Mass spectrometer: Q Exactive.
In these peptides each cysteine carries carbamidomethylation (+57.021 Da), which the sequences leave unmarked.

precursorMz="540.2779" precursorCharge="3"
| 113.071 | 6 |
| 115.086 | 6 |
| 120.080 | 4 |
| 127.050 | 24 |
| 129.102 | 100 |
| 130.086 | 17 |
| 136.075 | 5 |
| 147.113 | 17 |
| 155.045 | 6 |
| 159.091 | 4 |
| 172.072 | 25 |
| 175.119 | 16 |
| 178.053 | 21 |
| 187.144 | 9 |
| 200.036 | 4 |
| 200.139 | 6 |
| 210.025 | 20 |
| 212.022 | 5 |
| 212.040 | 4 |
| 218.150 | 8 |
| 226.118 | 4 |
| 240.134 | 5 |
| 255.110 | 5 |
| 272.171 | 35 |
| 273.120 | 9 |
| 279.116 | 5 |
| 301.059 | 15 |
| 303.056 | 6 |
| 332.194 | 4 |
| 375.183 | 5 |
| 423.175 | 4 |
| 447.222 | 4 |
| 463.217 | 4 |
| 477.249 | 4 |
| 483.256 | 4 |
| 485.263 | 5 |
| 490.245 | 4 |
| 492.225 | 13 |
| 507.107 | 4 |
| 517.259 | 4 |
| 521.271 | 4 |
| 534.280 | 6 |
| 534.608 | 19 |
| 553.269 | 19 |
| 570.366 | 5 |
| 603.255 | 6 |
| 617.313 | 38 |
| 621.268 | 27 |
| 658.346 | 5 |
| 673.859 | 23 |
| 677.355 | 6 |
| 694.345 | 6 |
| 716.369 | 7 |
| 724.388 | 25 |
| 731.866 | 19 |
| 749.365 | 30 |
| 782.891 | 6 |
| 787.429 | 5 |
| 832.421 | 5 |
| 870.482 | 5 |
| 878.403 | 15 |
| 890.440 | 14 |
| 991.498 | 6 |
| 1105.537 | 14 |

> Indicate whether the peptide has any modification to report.
None.

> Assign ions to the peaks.
129.10: y1-H2O; 130.09: y1-NH3; 147.11: y1; 155.05: b2-NH3; 172.07: b2; 200.14: y2-H2O; 218.15: y2; 255.11: b3-H2O; 273.12: b3; 332.19: y3; 375.18: y6^2; 483.26: y12^3; 492.23: y4; 521.27: y13^3; 534.28: prec-H2O^3; 534.61: prec-NH3^3; 553.27: y9^2; 603.26: y5-H2O; 617.31: y10^2; 621.27: y5; 673.86: y11^2; 724.39: y12^2; 749.37: y6; 870.48: b8; 878.40: y7; 991.50: y8; 1105.54: y9

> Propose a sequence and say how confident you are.
GNTLKNIEKECNAK - 0.99